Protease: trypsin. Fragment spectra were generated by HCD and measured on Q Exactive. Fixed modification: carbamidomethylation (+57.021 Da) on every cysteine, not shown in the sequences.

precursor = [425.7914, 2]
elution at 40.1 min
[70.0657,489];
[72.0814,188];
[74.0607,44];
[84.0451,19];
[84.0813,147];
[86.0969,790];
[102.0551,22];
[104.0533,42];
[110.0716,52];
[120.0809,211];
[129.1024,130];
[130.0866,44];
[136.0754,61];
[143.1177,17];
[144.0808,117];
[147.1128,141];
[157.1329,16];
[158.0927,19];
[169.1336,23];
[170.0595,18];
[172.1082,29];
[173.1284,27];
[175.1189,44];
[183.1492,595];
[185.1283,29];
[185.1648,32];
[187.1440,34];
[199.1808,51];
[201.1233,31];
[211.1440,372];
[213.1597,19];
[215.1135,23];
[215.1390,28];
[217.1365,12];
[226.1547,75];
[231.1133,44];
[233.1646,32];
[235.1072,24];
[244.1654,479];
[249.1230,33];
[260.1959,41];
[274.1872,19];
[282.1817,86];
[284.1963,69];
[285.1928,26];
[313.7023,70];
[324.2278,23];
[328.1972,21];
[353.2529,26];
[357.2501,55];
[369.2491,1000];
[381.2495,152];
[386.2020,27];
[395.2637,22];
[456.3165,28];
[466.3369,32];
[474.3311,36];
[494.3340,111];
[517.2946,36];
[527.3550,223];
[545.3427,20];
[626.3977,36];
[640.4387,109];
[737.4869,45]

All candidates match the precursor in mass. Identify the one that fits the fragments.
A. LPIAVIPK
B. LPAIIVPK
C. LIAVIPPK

Pick A, LPIAVIPK.

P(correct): 0.99
Assignments: 70.07 imm. P; 72.08 imm. V; 84.08 imm. K-17; 86.10 imm. L/I; 129.10 y1-18; 130.09 y1-17; 147.11 y1; 157.13 internal IA-28; 183.15 a2; 185.13 internal IA; 185.16 internal VI-28; 211.14 b2; 213.16 internal VI; 226.15 y2-18; 244.17 y2; 282.18 internal PIA; 284.20 internal IAV; 324.23 b3; 357.25 y3; 369.25 y7(2+); 381.25 internal PIAV; 395.26 b4; 456.32 y4; 466.34 a5; 494.33 b5; 527.36 y5; 640.44 y6; 737.49 y7